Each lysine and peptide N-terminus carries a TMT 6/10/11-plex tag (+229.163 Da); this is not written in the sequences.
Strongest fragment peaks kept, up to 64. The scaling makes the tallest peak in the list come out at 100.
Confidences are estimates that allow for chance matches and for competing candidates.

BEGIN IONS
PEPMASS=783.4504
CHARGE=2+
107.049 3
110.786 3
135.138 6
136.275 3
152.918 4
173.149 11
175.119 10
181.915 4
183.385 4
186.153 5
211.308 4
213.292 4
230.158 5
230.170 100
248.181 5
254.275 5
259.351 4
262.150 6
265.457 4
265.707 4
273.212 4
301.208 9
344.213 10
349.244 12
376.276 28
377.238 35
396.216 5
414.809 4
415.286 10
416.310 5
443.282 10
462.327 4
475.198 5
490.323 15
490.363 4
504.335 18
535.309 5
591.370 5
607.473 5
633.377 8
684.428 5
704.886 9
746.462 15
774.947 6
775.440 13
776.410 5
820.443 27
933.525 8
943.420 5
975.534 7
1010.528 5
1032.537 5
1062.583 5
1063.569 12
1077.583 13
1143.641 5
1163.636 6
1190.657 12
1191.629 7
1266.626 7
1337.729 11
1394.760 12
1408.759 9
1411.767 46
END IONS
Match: FLTNDLEQK
Reliability: almost certain
Other candidates: none found
Modified residues: only the fixed ones; Precursor mass error: -0.3 ppm; Explained intensity: 44%; Backbone bonds with an ion: 7 of 8; Protein: UTP20 small subunit processome component (UTP20, A0A8C0NE50); Taxon: Canis lupus
Labelled peaks:
cleaved tag: 230.170
a1: 349.244
y1: 376.276
b1: 377.238
a2: 462.327
b2: 490.323
y2: 504.335
b3: 591.370
y3: 633.377
y4: 746.462
parent-NH3^2: 774.947
b5: 820.443
b6: 933.525
y6: 975.534

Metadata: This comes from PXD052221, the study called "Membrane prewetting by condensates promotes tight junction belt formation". Sample: Canis lupus familiaris. Sample conditions: strain: MDCK-II. Digestion was done with trypsin. Spectra were acquired on Orbitrap Fusion Lumos.